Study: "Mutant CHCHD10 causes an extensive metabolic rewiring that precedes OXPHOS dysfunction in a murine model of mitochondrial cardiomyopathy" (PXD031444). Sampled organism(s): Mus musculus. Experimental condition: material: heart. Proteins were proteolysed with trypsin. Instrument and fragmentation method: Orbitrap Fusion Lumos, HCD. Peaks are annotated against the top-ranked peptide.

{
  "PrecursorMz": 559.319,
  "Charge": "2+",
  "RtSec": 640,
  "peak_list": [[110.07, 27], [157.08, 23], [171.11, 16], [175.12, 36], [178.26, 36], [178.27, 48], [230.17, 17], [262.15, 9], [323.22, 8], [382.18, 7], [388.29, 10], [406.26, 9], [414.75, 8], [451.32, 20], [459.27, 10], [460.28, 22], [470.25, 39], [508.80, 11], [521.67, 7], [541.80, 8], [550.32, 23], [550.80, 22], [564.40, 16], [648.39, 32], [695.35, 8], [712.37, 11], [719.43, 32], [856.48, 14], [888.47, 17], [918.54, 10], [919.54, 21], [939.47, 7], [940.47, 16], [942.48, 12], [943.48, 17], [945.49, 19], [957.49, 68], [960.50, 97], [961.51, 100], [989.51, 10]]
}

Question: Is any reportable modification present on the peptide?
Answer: Yes, as follows: a TMTpro tag on the N-terminus.

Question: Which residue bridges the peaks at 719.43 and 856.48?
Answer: gap=137.05; residue=histidine (H); residue mass=137.06

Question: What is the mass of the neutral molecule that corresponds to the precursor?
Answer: 1116.623 Da, calculated as (m/z − 1.00728) × 2.

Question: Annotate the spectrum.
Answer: y1 175.12, y2 262.15, y4 470.25, y6 712.37, b1 406.26, b3 648.39, b4 719.43, b5 856.48, y3-NH3 382.18, p-H2O^2 550.32, p-NH3^2 550.80, imm. H 110.07

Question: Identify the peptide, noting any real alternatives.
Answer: [TMTpro]-TIEAHSR
Conf.: 0.95

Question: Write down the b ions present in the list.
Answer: b1, b3, b4 and b5.